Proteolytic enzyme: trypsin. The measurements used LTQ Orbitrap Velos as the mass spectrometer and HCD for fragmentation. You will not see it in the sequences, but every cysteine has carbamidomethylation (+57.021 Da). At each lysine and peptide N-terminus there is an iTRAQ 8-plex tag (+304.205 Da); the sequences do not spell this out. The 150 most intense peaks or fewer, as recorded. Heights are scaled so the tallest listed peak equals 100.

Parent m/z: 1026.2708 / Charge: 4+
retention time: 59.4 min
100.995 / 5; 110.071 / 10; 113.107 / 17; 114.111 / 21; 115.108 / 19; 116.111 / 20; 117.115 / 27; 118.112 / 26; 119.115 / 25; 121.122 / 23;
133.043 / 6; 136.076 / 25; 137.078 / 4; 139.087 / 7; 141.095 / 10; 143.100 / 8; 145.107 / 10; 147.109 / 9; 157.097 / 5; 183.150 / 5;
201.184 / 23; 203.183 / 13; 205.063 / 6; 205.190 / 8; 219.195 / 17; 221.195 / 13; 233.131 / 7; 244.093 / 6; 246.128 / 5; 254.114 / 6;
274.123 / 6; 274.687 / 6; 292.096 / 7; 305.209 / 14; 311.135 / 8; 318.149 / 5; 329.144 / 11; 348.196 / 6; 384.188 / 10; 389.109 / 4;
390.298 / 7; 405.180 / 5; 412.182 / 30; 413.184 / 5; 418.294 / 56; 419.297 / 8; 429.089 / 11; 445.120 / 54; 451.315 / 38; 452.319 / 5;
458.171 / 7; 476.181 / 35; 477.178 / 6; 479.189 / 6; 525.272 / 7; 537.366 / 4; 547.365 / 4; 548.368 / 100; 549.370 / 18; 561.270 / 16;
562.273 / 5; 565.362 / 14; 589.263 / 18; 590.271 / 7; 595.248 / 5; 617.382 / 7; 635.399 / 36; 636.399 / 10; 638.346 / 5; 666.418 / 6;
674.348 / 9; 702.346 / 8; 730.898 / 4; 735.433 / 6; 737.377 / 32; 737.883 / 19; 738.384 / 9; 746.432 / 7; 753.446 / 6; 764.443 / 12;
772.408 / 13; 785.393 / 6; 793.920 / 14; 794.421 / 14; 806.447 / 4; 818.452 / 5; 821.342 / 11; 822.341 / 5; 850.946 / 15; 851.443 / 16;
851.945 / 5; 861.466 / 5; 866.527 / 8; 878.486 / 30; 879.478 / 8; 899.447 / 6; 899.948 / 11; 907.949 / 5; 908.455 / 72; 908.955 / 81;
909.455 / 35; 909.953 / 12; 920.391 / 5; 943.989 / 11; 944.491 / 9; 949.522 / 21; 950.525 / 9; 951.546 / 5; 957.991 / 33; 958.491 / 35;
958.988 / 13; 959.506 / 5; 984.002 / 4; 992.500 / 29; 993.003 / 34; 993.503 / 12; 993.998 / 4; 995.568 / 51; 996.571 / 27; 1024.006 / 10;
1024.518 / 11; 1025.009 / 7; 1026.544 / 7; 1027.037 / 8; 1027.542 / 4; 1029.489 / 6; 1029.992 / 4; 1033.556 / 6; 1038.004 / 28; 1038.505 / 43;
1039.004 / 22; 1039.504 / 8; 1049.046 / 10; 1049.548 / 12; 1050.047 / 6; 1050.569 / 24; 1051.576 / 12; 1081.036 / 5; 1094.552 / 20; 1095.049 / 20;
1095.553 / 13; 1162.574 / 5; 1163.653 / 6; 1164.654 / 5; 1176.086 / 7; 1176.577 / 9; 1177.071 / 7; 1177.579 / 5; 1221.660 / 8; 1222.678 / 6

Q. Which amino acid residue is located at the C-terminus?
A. It is lysine (K).

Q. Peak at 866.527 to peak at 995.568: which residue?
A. The residue mass of glutamate (E) is 129.043, which matches the gap of 129.041.

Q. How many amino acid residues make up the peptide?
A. A total of 31 residues.

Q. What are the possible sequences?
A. IFTSLEPEHDLNDVCLYPSSGM[Oxidation]ILTANESPK 0.99

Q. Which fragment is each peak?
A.
H immonium	110.071
reporter ion	113.107
reporter ion	114.111
reporter ion	115.108
reporter ion	116.111
reporter ion	117.115
reporter ion	118.112
reporter ion	119.115
reporter ion	121.122
C(cam) immonium	133.043
Y immonium	136.076
Y immonium iso1	137.078
int. GM[Oxidation]	205.063
int. NE	244.093
int. CL-CO	246.128
int. CL	274.123
y2(2+)	274.687
int. SGM[Oxidation]	292.096
tag ion	305.209
int. GM[Oxidation]I	318.149
int. NDV	329.144
a1	390.298
int. SGM[Oxidation]I	405.180
b1	418.294
b1 iso1	419.297
y1	451.315
y1 iso1	452.319
int. PSSGM[Oxidation]	476.181
int. PSSGM[Oxidation] iso1	477.178
int. PEHD	479.189
a2	537.366
y2	548.368
y2 iso1	549.370
b2	565.362
int. PSSGM[Oxidation]I	589.263
int. PSSGM[Oxidation]I iso1	590.271
y3-H2O	617.382
y3	635.399
y3 iso1	636.399
b3	666.418
b4-H2O	735.433
b10(2+)	737.377
b10(2+) iso1	737.883
b10(2+) iso2	738.384
y4-H2O	746.432
b4	753.446
y4	764.443
b11(2+)	793.920
b11(2+) iso1	794.421
b12(2+)	850.946
b12(2+) iso1	851.443
b12(2+) iso2	851.945
y5-NH3	861.466
b5	866.527
y5	878.486
y5 iso1	879.478
b13-H2O(2+)	899.447
b13-NH3(2+)	899.948
b13(2+)	908.455
b13(2+) iso1	908.955
b13(2+) iso2	909.455
b13(2+) iso3	909.953
y6	949.522
y6 iso1	950.525
b14(2+)	957.991
b14(2+) iso1	958.491
b14(2+) iso2	958.988
b14(2+) iso3	959.506
b6	995.568
b6 iso1	996.571
b15-NH3(2+)	1029.489
b15-NH3(2+) iso1	1029.992
b15(2+)	1038.004
b15(2+) iso1	1038.505
b15(2+) iso2	1039.004
b15(2+) iso3	1039.504
y7	1050.569
y7 iso1	1051.576
b16(2+)	1094.552
b16(2+) iso1	1095.049
b16(2+) iso2	1095.553
y8	1163.653
y8 iso1	1164.654
b17(2+)	1176.086
b17(2+) iso1	1176.577
b17(2+) iso2	1177.071
b17(2+) iso3	1177.579
b8	1221.660
b8 iso1	1222.678